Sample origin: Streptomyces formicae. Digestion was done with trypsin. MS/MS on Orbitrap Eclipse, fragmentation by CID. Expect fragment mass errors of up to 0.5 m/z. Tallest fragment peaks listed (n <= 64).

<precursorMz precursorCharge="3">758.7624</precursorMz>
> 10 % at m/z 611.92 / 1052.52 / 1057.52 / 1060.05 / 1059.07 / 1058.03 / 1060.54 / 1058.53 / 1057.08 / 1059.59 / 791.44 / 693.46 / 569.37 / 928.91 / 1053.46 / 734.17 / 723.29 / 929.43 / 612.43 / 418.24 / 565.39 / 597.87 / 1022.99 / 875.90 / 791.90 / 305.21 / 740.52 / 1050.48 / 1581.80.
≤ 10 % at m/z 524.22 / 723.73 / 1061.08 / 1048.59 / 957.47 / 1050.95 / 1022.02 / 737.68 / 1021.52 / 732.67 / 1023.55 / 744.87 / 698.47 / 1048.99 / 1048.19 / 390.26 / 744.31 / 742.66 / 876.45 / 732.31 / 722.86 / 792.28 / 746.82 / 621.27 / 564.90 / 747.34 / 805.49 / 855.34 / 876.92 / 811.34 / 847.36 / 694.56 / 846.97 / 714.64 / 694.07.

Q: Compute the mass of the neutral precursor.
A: (m/z − 1.00728) × 3 = 2273.265 Da.

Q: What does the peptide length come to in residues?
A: 15 residues in total.

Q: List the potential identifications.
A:
1. [TMTpro]-LFQPK[TMTpro]PGSTGEYVSR - almost certain, 99%

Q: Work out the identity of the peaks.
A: a1 390.26 | b1 418.24 | y4 524.22 | b2 565.39 | b5++ 611.92 | b3 693.46 | b8-H2O++ 723.73 | b8++ 732.67 | y11-H2O++ 734.17 | y12++ 791.44 | y7 811.34 | y13++ 855.34 | b11++ 875.90 | y14++ 928.91 | b12++ 957.47 | b14++ 1050.48 | y10 1052.52 | y10 13C 1053.46 | y12 1581.80